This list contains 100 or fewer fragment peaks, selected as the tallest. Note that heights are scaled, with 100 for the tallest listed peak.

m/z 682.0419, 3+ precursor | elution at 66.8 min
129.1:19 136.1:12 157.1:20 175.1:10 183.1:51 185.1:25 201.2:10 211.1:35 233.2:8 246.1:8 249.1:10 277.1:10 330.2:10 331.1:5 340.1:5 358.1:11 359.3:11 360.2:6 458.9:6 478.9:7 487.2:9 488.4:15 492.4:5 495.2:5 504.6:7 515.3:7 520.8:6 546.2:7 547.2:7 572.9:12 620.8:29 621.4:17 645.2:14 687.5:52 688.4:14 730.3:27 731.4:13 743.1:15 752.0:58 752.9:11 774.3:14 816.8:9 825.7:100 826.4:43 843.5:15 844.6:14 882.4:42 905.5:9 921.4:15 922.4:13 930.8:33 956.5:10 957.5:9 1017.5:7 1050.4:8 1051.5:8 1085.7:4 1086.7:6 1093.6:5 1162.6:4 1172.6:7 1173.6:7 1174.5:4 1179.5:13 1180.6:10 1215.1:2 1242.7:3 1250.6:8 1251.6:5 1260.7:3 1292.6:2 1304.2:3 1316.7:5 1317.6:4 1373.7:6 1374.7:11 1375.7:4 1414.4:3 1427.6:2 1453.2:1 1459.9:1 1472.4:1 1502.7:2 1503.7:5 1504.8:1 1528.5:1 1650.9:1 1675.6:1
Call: LAPLFEGGSSELLNKEIAR, very high, 99%
PTMs: none; Formula: C91H150N24O29; Monoisotopic mass: 2043.1001 Da; Matched intensity: 50%; Bonds covered: 13 of 18; Residues the ladder does not order: L1-A2, G8-S9, N14-K15, E16-I17
Peak annotations: {"157.1": "a2 or y1-H2O", "175.1": "y1", "185.1": "b2", "246.1": "y2", "458.9": "y13+++", "478.9": "y8++", "488.4": "y4", "620.8": "y17+++", "621.4": "y11-H2O++", "687.5": "y13++", "730.3": "y6", "731.4": "y6 isotope", "743.1": "y14-H2O++", "752.0": "y14++", "816.8": "y15-H2O++ or y15-NH3++", "825.7": "y15++", "843.5": "y7 or b16++", "882.4": "y16++", "930.8": "y17++", "956.5": "y8", "1085.7": "y9", "1172.6": "y10", "1242.7": "y11-NH3", "1316.7": "y12", "1317.6": "y12 isotope", "1373.7": "y13", "1502.7": "y14"}

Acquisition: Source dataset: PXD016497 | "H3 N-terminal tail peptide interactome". The sample is from Xenopus laevis. Conditions of this sample: material: egg extract; extract: biotinylated H3.3 N-terminal tail peptide pull-down, streptavidin beads. Digested with trypsin. Instrument used: Orbitrap Fusion. Fragmentation used: HCD. Expect fragment mass errors of up to 0.5 m/z.